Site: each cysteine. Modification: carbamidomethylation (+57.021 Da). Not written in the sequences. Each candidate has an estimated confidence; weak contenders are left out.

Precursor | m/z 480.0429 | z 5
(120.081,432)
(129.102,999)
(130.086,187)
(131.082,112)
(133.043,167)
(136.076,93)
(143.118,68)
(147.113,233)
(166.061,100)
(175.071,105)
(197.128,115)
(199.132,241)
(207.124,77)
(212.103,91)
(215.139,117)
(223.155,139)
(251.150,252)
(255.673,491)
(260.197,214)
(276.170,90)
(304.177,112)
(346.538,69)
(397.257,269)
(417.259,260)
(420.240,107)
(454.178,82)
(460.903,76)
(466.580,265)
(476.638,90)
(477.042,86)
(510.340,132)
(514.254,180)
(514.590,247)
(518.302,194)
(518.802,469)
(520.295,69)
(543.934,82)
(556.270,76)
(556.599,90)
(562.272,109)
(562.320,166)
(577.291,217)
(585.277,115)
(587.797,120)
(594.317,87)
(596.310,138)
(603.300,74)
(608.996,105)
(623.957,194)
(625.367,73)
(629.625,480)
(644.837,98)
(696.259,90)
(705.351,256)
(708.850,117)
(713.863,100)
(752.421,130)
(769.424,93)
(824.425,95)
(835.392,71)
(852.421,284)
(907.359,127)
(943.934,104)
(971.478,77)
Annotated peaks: 147.113: y1, 260.197: y2, 397.257: y3, 199.132: y3++, 510.340: y4, 255.673: y4++, 625.367: y5, 769.424: y7, 971.478: y9, 603.300: y11++, 708.850: y13++, 304.177: b2, 417.259: b3, 577.291: b4, 705.351: b5, 852.421: b6, 596.310: b9++, 644.837: b10++, 514.254: b12+++, 562.272: b14+++, 943.934: b16++, 629.625: b16+++, 129.102: y1-H2O, 130.086: y1-NH3, 835.392: b6-NH3, 587.797: b9-NH3++, 824.425: a6, 476.638: p-NH3^5, 212.103: int. PN, 223.155: int. LH-CO, 251.150: int. LH, 276.170: int. FK, 120.081: Imm-F, 133.043: Imm-C(cam), 514.590: b12+++ isotope
Peptide call: RFLCQFKPNPHDSGSDLHIK (0.99)
Theoretical neutral mass: 2395.1855 Da; Mass error: -3.1 ppm; Matched intensity: 67%; Source protein: Trafficking protein particle complex subunit 11 (LOC113505279, A0A7E5WSD9); Position in protein: 654-673; Organism: Trichoplusia ni; Residues the ladder does not order: R1-F2, P8-N9

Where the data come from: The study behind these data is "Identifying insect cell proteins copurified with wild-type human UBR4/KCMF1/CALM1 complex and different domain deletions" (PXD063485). Derived from Trichoplusia ni. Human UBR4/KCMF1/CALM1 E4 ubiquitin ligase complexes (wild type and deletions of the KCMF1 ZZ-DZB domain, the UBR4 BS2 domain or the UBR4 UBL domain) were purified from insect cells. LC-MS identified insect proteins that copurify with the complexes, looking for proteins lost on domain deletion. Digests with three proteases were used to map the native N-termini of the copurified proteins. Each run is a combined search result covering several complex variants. Experimental condition: strain: High Five cells; material: purified recombinant human UBR4/KCMF1/CALM1 complex with copurified insect proteins; extract: HisTrap affinity and size-exclusion purification. enzyme=trypsin. The peptide ions were fragmented by HCD; the mass spectrometer was Orbitrap Exploris 480.